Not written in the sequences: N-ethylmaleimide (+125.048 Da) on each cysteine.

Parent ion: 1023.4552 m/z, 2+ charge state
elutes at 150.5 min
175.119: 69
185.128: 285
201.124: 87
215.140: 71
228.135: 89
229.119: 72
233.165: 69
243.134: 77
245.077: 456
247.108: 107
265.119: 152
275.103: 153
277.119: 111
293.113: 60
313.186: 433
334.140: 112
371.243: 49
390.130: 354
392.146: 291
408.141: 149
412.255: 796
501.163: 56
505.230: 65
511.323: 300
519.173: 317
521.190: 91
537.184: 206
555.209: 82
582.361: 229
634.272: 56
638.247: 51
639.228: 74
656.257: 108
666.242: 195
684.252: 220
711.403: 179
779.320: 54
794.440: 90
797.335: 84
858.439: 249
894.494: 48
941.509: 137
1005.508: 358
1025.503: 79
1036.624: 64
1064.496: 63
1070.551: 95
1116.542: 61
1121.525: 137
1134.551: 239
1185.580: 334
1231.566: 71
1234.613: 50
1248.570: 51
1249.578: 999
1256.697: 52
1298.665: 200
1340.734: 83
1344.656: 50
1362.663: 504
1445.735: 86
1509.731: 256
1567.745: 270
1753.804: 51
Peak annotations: y1 at 185.13, internal ID-CO at 201.12, internal VQ at 228.14, internal ID at 229.12, internal DE at 245.08, a2 at 265.12, b2-H2O at 275.10, internal EF at 277.12, b2 at 293.11, y2 at 313.19, b3-H2O at 390.13, internal DEF at 392.15, b3 at 408.14, y3 at 412.26, internal DEFI at 505.23, y4 at 511.32, b4-H2O at 519.17, b4 at 537.18, internal YDEF at 555.21, y5 at 582.36, a5 at 656.26, b5-H2O at 666.24, b5 at 684.25, y6 at 711.40, b6-H2O at 779.32, y7-CH4SO at 794.44, b6 at 797.34, y7 at 858.44, y8-CH4SO at 941.51, y8 at 1005.51, y9-CH4SO at 1070.55, y9-H2O at 1116.54, y9 at 1134.55, y10-CH4SO at 1185.58, y10-H2O at 1231.57, y10 at 1249.58, y11-CH4SO at 1298.67, y11-H2O at 1344.66, y11 at 1362.66, y12-CH4SO at 1445.74, y12 at 1509.73, y14 at 1753.80
Interpretation: EYDEFIDEFM[+15.9949]EAVVQR[+10.0083]
How sure: high, 99%
Precursor mass error: -0.2 ppm
Matched intensity: 84%
Bonds covered: 14 of 15
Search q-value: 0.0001
From protein: Malic enzyme (Men-b, E1JIZ4)
Position in protein: 258-273
Protein's organism: Drosophila melanogaster
Neutral mass: 2044.896 Da
Residues the ladder does not order: E1-Y2

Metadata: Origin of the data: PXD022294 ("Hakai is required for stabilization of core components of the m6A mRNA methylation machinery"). The sample was sourced from Drosophila melanogaster. Protease: trypsin. Instrument: Q Exactive Plus, HCD.